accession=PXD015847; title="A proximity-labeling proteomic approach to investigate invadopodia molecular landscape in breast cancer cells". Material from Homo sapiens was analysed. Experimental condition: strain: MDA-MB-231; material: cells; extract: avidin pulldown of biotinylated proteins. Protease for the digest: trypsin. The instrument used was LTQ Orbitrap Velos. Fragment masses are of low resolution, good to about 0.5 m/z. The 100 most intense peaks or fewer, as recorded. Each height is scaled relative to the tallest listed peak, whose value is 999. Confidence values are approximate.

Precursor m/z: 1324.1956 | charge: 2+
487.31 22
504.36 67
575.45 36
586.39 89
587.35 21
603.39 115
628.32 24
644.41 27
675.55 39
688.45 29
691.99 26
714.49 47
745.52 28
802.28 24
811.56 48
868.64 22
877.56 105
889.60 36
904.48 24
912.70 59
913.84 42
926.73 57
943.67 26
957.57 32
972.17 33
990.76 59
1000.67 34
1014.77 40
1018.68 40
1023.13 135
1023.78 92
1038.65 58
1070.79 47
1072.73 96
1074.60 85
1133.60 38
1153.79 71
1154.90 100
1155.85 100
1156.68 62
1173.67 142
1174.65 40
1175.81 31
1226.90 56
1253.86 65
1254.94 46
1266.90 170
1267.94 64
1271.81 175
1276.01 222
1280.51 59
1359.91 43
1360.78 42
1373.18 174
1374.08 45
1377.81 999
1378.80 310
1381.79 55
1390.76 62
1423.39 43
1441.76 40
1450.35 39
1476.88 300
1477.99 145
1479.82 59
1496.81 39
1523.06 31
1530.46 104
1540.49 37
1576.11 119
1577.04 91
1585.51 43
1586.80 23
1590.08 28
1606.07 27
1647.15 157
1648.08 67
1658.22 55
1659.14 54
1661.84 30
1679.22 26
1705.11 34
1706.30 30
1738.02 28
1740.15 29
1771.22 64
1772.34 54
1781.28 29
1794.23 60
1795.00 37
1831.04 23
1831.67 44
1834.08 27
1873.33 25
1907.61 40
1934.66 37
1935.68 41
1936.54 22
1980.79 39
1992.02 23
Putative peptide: AWFVVPENEPLVLYIYGAPQDVK
Confidence: fairly confident
Modifications: none | Elemental formula: C128H187N27O34 | Precursor mass error: +1.2 ppm | Explained intensity: 27% | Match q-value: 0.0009 | Source protein: FYVE, RhoGEF and PH domain-containing protein 1 (FGD1, P98174) | Residues: 841-863 | Protein's organism: Homo sapiens | Neutral mass: 2646.377 Da | Residues the ladder does not order: A1-V4, P6-N8, P10-V12, G17-A18, P19-K23
Identified fragments: 504.36 [b4]; 575.45 [a5]; 586.39 [y5]; 587.35 [y5 M+1]; 603.39 [b5]; 714.49 [y7]; 811.56 [b7-H2O]; 877.56 [y8]; 926.73 [b8-NH3]; 943.67 [b8]; 990.76 [y9]; 1023.13 [y18^2]; 1072.73 [b9]; 1153.79 [y10]; 1266.90 [y11]; 1267.94 [y11 M+1]; 1381.79 [b12]; 1476.88 [b13-H2O]; 1576.11 [y14]; 1577.04 [y14 M+1]; 1705.11 [y15]; 1706.30 [y15 M+1]; 1771.22 [b15]; 1772.34 [b15 M+1]